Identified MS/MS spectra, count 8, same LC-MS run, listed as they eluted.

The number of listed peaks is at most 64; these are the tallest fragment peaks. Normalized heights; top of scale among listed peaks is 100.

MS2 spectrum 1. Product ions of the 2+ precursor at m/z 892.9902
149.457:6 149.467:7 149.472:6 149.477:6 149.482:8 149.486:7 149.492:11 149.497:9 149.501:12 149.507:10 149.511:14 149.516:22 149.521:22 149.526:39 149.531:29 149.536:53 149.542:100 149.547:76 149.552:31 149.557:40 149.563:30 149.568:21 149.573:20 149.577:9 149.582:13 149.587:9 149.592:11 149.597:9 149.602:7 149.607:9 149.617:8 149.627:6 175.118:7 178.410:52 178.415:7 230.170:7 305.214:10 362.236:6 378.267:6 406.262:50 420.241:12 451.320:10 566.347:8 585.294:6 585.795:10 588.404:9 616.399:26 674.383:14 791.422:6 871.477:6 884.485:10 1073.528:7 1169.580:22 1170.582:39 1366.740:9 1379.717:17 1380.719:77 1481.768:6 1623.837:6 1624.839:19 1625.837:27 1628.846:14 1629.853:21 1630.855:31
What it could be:
* (tmtpro)-TPLPPGEDVIASER: probable
Molecular formula: C72[13C]7H130N18[15N]2O26
Backbone bonds with an ion: 4 of 13
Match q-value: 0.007
Measured neutral mass: 1783.966 Da
Stretches of unproven order: P2-L3, P4-D8, V9-E13
Peaks accounted for:
149.457 6 ?
149.467 7 ?
149.472 6 ?
149.477 6 ?
149.482 8 ?
149.486 7 ?
149.492 11 ?
149.497 9 ?
149.501 12 ?
149.507 10 ?
149.511 14 ?
149.516 22 ?
149.521 22 ?
149.526 39 ?
149.531 29 ?
149.536 53 ?
149.542 100 ?
149.547 76 ?
149.552 31 ?
149.557 40 ?
149.563 30 ?
149.568 21 ?
149.573 20 ?
149.577 9 ?
149.582 13 ?
149.587 9 ?
149.592 11 ?
149.597 9 ?
149.602 7 ?
149.607 9 ?
149.617 8 ?
149.627 6 ?
175.118 7 y1
178.410 52 ?
178.415 7 ?
230.170 7 ?
305.214 10 intact tag
362.236 6 ?
378.267 6 a1
406.262 50 b1
420.241 12 ?
451.320 10 ?
566.347 8 ?
585.294 6 y11²⁺
585.795 10 ?
588.404 9 a3
616.399 26 b3
674.383 14 y6
791.422 6 ?
871.477 6 ?
884.485 10 ?
1073.528 7 ?
1169.580 22 y11
1170.582 39 ?
1366.740 9 ?
1379.717 17 y13
1380.719 77 ?
1481.768 6 ?
1623.837 6 ?
1624.839 19 ?
1625.837 27 ?
1628.846 14 ?
1629.853 21 ?
1630.855 31 ?

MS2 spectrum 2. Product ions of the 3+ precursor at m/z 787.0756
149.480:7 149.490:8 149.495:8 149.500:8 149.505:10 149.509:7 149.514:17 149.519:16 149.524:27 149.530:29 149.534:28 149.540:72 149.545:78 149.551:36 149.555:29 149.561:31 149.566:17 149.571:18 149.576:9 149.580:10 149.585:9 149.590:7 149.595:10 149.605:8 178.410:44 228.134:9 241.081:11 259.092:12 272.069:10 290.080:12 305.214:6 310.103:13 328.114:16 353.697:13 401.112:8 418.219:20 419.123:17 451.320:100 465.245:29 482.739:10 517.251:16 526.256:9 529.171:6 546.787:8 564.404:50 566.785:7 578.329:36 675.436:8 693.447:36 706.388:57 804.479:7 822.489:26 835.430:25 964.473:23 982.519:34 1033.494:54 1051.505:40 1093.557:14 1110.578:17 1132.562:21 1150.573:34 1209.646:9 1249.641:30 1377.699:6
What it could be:
* (tmtpro)-C(cam)LQEESVVQC(cam)EELK(tmtpro): confident
Molecular formula: C87[13C]14H169N21[15N]4O34S2
Backbone bonds with an ion: 13 of 13
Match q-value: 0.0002
Measured neutral mass: 2358.205 Da
Stretches of unproven order: none
Peaks accounted for:
149.480 7 ?
149.490 8 ?
149.495 8 ?
149.500 8 ?
149.505 10 ?
149.509 7 ?
149.514 17 ?
149.519 16 ?
149.524 27 ?
149.530 29 ?
149.534 28 ?
149.540 72 ?
149.545 78 ?
149.551 36 ?
149.555 29 ?
149.561 31 ?
149.566 17 ?
149.571 18 ?
149.576 9 ?
149.580 10 ?
149.585 9 ?
149.590 7 ?
149.595 10 ?
149.605 8 ?
178.410 44 ?
228.134 9 int(VQ)
241.081 11 int(EE-H2O)
259.092 12 int(EE)
272.069 10 int(C(cam)E-H2O)
290.080 12 int(C(cam)E)
305.214 6 intact tag
310.103 13 ?
328.114 16 ?
353.697 13 ?
401.112 8 int(C(cam)EE-H2O)
418.219 20 ?
419.123 17 int(C(cam)EE)
451.320 100 y1
465.245 29 b1
482.739 10 ?
517.251 16 ?
526.256 9 ?
529.171 6 ?
546.787 8 y6-H2O²⁺
564.404 50 y2
566.785 7 ?
578.329 36 b2
675.436 8 y3-H2O
693.447 36 y3
706.388 57 b3
804.479 7 y4-H2O
822.489 26 y4
835.430 25 b4
964.473 23 b5
982.519 34 y5
1033.494 54 b6-H2O
1051.505 40 b6
1093.557 14 y6-NH3
1110.578 17 y6
1132.562 21 b7-H2O
1150.573 34 b7
1209.646 9 y7
1249.641 30 b8
1377.699 6 b9

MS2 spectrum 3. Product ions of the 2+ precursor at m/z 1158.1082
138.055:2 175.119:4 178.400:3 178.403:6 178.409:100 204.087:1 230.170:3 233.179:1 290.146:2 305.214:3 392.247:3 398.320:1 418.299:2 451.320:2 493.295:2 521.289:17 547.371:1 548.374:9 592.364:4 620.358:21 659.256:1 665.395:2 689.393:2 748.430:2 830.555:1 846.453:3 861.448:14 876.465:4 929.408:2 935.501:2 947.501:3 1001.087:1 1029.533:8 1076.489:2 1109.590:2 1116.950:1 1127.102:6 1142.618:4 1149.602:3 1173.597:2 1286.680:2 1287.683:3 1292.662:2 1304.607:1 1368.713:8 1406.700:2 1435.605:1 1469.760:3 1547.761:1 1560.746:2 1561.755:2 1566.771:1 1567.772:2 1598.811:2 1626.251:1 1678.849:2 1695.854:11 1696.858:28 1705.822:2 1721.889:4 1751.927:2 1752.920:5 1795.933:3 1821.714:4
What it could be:
* (tmtpro)-SEVPETPEIPNELSSNIR: confident
Molecular formula: C93[13C]7H164N24[15N]2O36
Backbone bonds with an ion: 10 of 17
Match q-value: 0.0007
Measured neutral mass: 2314.202 Da
Stretches of unproven order: P7-E8, P10-E12, L13-I17
Peaks accounted for:
138.055 2 ?
175.119 4 y1
178.400 3 ?
178.403 6 ?
178.409 100 ?
204.087 1 ?
230.170 3 ?
233.179 1 ?
290.146 2 ?
305.214 3 intact tag
392.247 3 b1
398.320 1 ?
418.299 2 ?
451.320 2 ?
493.295 2 a2
521.289 17 b2
547.371 1 ?
548.374 9 ?
592.364 4 a3
620.358 21 b3
659.256 1 ?
665.395 2 ?
689.393 2 y6
748.430 2 ?
830.555 1 ?
846.453 3 b5
861.448 14 ?
876.465 4 ?
929.408 2 ?
935.501 2 ?
947.501 3 b6
1001.087 1 ?
1029.533 8 y9
1076.489 2 ?
1109.590 2 ?
1116.950 1 ?
1127.102 6 ?
1142.618 4 y10
1149.602 3 prec-NH3²⁺
1173.597 2 b8
1286.680 2 b9
1287.683 3 b9 13C
1292.662 2 ?
1304.607 1 ?
1368.713 8 y12
1406.700 2 ?
1435.605 1 ?
1469.760 3 y13
1547.761 1 ?
1560.746 2 ?
1561.755 2 ?
1566.771 1 ?
1567.772 2 ?
1598.811 2 y14
1626.251 1 ?
1678.849 2 ?
1695.854 11 y15
1696.858 28 ?
1705.822 2 ?
1721.889 4 b13-H2O
1751.927 2 ?
1752.920 5 ?
1795.933 3 ?
1821.714 4 ?

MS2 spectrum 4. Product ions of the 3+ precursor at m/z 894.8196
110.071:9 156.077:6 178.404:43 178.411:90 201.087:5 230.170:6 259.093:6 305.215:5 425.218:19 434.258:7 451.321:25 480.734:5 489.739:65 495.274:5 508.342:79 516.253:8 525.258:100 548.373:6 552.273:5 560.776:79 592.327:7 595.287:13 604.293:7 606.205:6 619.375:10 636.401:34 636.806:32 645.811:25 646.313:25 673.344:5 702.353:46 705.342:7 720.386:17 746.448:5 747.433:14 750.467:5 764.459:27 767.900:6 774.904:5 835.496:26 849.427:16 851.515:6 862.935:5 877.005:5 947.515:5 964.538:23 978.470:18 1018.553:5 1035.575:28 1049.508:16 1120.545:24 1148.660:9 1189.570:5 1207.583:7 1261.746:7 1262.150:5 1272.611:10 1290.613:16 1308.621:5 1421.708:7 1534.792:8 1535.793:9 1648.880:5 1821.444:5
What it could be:
* (tmtpro)-EGTQEEAASTLLLAEAQQGK(tmtpro): confident
Molecular formula: C102[13C]14H194N26[15N]4O41
Backbone bonds with an ion: 18 of 19
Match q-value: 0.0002
Measured neutral mass: 2681.437 Da
Stretches of unproven order: G2-T3
Peaks accounted for:
110.071 9 ?
156.077 6 ?
178.404 43 ?
178.411 90 ?
201.087 5 ?
230.170 6 ?
259.093 6 ?
305.215 5 intact tag
425.218 19 ?
434.258 7 b1
451.321 25 y1
480.734 5 ?
489.739 65 ?
495.274 5 ?
508.342 79 y2
516.253 8 ?
525.258 100 ?
548.373 6 ?
552.273 5 ?
560.776 79 ?
592.327 7 b3
595.287 13 ?
604.293 7 ?
606.205 6 ?
619.375 10 y3-NH3
636.401 34 y3
636.806 32 ?
645.811 25 ?
646.313 25 ?
673.344 5 ?
702.353 46 ?
705.342 7 ?
720.386 17 b4
746.448 5 y4-H2O
747.433 14 y4-NH3
750.467 5 ?
764.459 27 y4
767.900 6 ?
774.904 5 ?
835.496 26 y5
849.427 16 b5
851.515 6 ?
862.935 5 ?
877.005 5 ?
947.515 5 y6-NH3
964.538 23 y6
978.470 18 b6
1018.553 5 y7-NH3
1035.575 28 y7
1049.508 16 b7
1120.545 24 b8
1148.660 9 y8
1189.570 5 b9-H2O
1207.583 7 b9
1261.746 7 y9
1262.150 5 ?
1272.611 10 ?
1290.613 16 b10-H2O
1308.621 5 b10
1421.708 7 b11
1534.792 8 b12
1535.793 9 b12 13C
1648.880 5 ?
1821.444 5 ?

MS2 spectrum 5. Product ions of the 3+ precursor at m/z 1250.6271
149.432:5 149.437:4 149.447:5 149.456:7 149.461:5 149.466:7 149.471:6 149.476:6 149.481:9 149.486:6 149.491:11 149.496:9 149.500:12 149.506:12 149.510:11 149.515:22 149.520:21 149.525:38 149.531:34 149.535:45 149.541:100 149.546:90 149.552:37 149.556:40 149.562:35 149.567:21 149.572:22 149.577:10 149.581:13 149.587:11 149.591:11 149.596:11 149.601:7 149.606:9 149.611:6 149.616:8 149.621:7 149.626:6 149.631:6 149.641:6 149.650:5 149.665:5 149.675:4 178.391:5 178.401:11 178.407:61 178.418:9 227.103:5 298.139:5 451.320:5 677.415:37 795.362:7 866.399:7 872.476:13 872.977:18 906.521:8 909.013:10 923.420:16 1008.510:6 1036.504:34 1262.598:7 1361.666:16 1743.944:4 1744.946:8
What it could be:
* (tmtpro)-SC(cam)DGAAGLPEVPAESSSSPPGSEVASLTQPEK(tmtpro): probable
Molecular formula: C146[13C]14H259N37[15N]4O59S
Backbone bonds with an ion: 10 of 31
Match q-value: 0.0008
Measured neutral mass: 3748.859 Da
Stretches of unproven order: S1-A5, P9-E10, P12-S18, P19-L27, T28-Q29, P30-E31
Peaks accounted for:
149.432 5 ?
149.437 4 ?
149.447 5 ?
149.456 7 ?
149.461 5 ?
149.466 7 ?
149.471 6 ?
149.476 6 ?
149.481 9 ?
149.486 6 ?
149.491 11 ?
149.496 9 ?
149.500 12 ?
149.506 12 ?
149.510 11 ?
149.515 22 ?
149.520 21 ?
149.525 38 ?
149.531 34 ?
149.535 45 ?
149.541 100 ?
149.546 90 ?
149.552 37 ?
149.556 40 ?
149.562 35 ?
149.567 21 ?
149.572 22 ?
149.577 10 ?
149.581 13 ?
149.587 11 ?
149.591 11 ?
149.596 11 ?
149.601 7 ?
149.606 9 ?
149.611 6 ?
149.616 8 ?
149.621 7 ?
149.626 6 ?
149.631 6 ?
149.641 6 ?
149.650 5 ?
149.665 5 ?
149.675 4 ?
178.391 5 ?
178.401 11 ?
178.407 61 ?
178.418 9 ?
227.103 5 ?
298.139 5 ?
451.320 5 y1
677.415 37 y3
795.362 7 b5
866.399 7 b6
872.476 13 y14²⁺
872.977 18 y14²⁺ 13C
906.521 8 y5
909.013 10 ?
923.420 16 b7
1008.510 6 a8
1036.504 34 b8
1262.598 7 b10
1361.666 16 b11
1743.944 4 y14
1744.946 8 y14 13C

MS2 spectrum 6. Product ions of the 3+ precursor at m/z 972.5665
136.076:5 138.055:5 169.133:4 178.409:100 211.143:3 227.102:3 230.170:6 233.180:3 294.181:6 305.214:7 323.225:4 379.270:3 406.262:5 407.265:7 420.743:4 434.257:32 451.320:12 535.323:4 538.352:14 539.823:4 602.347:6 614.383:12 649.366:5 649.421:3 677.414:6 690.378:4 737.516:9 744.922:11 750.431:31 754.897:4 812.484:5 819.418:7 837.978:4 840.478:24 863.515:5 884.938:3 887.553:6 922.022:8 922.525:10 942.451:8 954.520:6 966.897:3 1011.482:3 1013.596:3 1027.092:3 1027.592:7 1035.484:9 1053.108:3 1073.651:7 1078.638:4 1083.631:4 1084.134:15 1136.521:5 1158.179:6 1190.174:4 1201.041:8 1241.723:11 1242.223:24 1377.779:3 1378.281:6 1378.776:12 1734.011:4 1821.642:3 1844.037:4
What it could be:
* (tmtpro)-EPAPLPSRPQVPTPAPLLPDSK(tmtpro): probable
Molecular formula: C121[13C]14H221N29[15N]4O37
Backbone bonds with an ion: 10 of 21
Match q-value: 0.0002
Measured neutral mass: 2914.678 Da
Stretches of unproven order: P2-A3, P4-L5, P6-Q10, V11-T13, P14-A15, P16-L17, P19-D20
Peaks accounted for:
136.076 5 ?
138.055 5 ?
169.133 4 ?
178.409 100 ?
211.143 3 ?
227.102 3 ?
230.170 6 ?
233.180 3 ?
294.181 6 ?
305.214 7 intact tag
323.225 4 ?
379.270 3 ?
406.262 5 a1
407.265 7 ?
420.743 4 ?
434.257 32 b1
451.320 12 y1
535.323 4 ?
538.352 14 y2
539.823 4 ?
602.347 6 b3
614.383 12 ?
649.366 5 ?
649.421 3 ?
677.414 6 ?
690.378 4 ?
737.516 9 ?
744.922 11 ?
750.431 31 y4
754.897 4 ?
812.484 5 b5
819.418 7 ?
837.978 4 b13²⁺
840.478 24 ?
863.515 5 y5
884.938 3 ?
887.553 6 ?
922.022 8 b15²⁺
922.525 10 b15²⁺ 13C
942.451 8 ?
954.520 6 ?
966.897 3 prec-NH3³⁺
1011.482 3 ?
1013.596 3 ?
1027.092 3 b17²⁺
1027.592 7 b17²⁺ 13C
1035.484 9 ?
1053.108 3 ?
1073.651 7 y7
1078.638 4 ?
1083.631 4 b18²⁺
1084.134 15 ?
1136.521 5 ?
1158.179 6 ?
1190.174 4 ?
1201.041 8 ?
1241.723 11 ?
1242.223 24 ?
1377.779 3 b10
1378.281 6 ?
1378.776 12 ?
1734.011 4 ?
1821.642 3 ?
1844.037 4 ?

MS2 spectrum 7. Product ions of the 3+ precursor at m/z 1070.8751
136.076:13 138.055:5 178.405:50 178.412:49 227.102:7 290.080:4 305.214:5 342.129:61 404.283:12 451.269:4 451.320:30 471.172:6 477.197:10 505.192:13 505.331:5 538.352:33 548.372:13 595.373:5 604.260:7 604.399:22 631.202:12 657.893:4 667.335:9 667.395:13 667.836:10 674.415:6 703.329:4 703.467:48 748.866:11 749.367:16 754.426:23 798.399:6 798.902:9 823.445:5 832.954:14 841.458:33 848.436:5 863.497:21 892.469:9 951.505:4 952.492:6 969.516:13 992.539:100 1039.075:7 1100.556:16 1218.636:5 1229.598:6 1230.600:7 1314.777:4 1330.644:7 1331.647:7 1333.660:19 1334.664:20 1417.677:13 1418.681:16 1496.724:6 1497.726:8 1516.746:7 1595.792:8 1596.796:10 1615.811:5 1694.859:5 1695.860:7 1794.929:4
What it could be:
* (tmtpro)-VTVVC(cam)EPEDYVVVSTEMQSSESK(tmtpro): confident
Molecular formula: C125[13C]14H226N28[15N]4O49S2
Backbone bonds with an ion: 21 of 22
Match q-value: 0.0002
Measured neutral mass: 3209.603 Da
Stretches of unproven order: P7-E8
Peaks accounted for:
136.076 13 imm(Y)
138.055 5 ?
178.405 50 ?
178.412 49 ?
227.102 7 int(EP)
290.080 4 int(C(cam)E)
305.214 5 intact tag
342.129 61 int(PED)
404.283 12 b1
451.269 4 ?
451.320 30 y1
471.172 6 int(EPED)
477.197 10 ?
505.192 13 int(PEDY)
505.331 5 b2
538.352 33 y2
548.372 13 ?
595.373 5 ?
604.260 7 int(PEDYV)
604.399 22 b3
631.202 12 ?
657.893 4 ?
667.335 9 ?
667.395 13 y3
667.836 10 ?
674.415 6 ?
703.329 4 int(PEDYVV)
703.467 48 b4
748.866 11 ?
749.367 16 ?
754.426 23 y4
798.399 6 ?
798.902 9 ?
823.445 5 y5-H2O
832.954 14 ?
841.458 33 y5
848.436 5 ?
863.497 21 b5
892.469 9 ?
951.505 4 y6-H2O
952.492 6 y6-NH3
969.516 13 y6
992.539 100 b6
1039.075 7 ?
1100.556 16 y7
1218.636 5 b8
1229.598 6 y8
1230.600 7 y8 13C
1314.777 4 ?
1330.644 7 y9
1331.647 7 y9 13C
1333.660 19 b9
1334.664 20 b9 13C
1417.677 13 y10
1418.681 16 y10 13C
1496.724 6 b10
1497.726 8 b10 13C
1516.746 7 y11
1595.792 8 b11
1596.796 10 b11 13C
1615.811 5 y12
1694.859 5 b12
1695.860 7 b12 13C
1794.929 4 ?

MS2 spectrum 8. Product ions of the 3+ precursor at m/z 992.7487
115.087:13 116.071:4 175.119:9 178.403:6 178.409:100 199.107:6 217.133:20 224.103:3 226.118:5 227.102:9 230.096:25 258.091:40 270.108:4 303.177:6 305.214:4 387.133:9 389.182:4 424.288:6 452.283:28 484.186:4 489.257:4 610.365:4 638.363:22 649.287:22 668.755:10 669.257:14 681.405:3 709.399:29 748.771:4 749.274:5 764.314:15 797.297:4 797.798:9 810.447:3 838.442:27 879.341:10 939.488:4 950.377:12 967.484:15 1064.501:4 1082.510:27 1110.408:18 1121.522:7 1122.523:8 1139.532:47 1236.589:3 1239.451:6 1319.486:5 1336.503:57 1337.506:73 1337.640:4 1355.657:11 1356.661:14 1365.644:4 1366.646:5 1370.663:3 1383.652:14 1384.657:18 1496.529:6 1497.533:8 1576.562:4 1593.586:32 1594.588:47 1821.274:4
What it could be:
* (tmtpro)-FWAEEDGPFPC(cam)PEC(cam)ADDC(cam)WQR: confident
Molecular formula: C124[13C]7H179N31[15N]2O41S3
Backbone bonds with an ion: 20 of 20
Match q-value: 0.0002
Measured neutral mass: 2975.224 Da
Stretches of unproven order: none
Peaks accounted for:
115.087 13 ?
116.071 4 ?
175.119 9 y1
178.403 6 ?
178.409 100 ?
199.107 6 int(PE-CO)
217.133 20 ?
224.103 3 ?
226.118 5 ?
227.102 9 int(PE)
230.096 25 int(PC(cam)-CO)
258.091 40 int(PC(cam))
270.108 4 int(DGP)
303.177 6 y2
305.214 4 intact tag
387.133 9 int(C(cam)PE)
389.182 4 ?
424.288 6 a1
452.283 28 b1
484.186 4 int(PC(cam)PE)
489.257 4 y3
610.365 4 a2
638.363 22 b2
649.287 22 y4
668.755 10 y10²⁺
669.257 14 y10²⁺ 13C
681.405 3 a3
709.399 29 b3
748.771 4 y11²⁺
749.274 5 y11²⁺ 13C
764.314 15 y5
797.297 4 y12²⁺
797.798 9 ?
810.447 3 a4
838.442 27 b4
879.341 10 y6
939.488 4 a5
950.377 12 y7
967.484 15 b5
1064.501 4 b6-H2O
1082.510 27 b6
1110.408 18 y8
1121.522 7 b7-H2O
1122.523 8 b7-H2O 13C
1139.532 47 b7
1236.589 3 b8
1239.451 6 y9
1319.486 5 y10-NH3
1336.503 57 y10
1337.506 73 y10 13C
1337.640 4 ?
1355.657 11 a9
1356.661 14 a9 13C
1365.644 4 b9-H2O
1366.646 5 b9-H2O 13C
1370.663 3 ?
1383.652 14 b9
1384.657 18 b9 13C
1496.529 6 y11
1497.533 8 y11 13C
1576.562 4 y12-NH3
1593.586 32 y12
1594.588 47 y12 13C
1821.274 4 ?

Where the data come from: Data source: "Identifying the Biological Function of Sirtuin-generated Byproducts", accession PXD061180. The sample was prepared from Homo sapiens. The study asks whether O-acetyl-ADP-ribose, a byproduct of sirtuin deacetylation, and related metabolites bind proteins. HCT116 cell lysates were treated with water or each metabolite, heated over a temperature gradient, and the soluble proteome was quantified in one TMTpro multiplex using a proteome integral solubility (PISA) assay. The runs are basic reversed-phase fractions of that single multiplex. Conditions of this sample: strain: HCT116; material: cell lysate; extract: soluble fraction after 48-58 °C heat gradient; multiplexed treatments: water control, O-acetyl-ADP-ribose, ADP-ribose, nicotinamide, NAD, AMP (1 mM each). The sample was digested using trypsin. Instrument: Orbitrap Fusion Lumos (fragmentation by HCD).